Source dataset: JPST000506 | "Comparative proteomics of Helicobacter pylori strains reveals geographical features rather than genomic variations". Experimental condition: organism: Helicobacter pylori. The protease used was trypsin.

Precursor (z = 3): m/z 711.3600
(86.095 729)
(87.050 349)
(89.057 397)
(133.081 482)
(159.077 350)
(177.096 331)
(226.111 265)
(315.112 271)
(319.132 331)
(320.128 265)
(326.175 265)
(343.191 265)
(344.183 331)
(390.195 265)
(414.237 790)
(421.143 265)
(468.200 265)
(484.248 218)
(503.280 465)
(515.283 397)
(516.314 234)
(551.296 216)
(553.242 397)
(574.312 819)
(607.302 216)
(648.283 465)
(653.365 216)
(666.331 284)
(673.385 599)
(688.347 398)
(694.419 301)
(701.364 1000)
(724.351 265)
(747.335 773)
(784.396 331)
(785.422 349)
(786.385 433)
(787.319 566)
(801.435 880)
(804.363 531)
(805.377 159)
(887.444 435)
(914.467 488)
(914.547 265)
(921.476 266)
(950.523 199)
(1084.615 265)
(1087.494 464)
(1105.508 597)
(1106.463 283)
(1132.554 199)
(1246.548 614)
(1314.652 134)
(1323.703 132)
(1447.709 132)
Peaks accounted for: y5+ at 503.280 | y6+ at 574.312 | y7+ at 673.385 | y8+ at 801.435 | y9+ at 914.547 | y11+ at 1084.615 | b5+ at 648.283 | b6+ at 747.335 | b7+ at 804.363 | b10+ at 1105.508 | y4-H2O+ at 414.237 | b10-H2O+ at 1087.494 | internal GPC[+57.0215] at 315.112 | imm(L/I) at 86.095
What it could be:
- [+57.0215]-LGPC[+57.0215]YVGPFGLLQVAADGIK	70%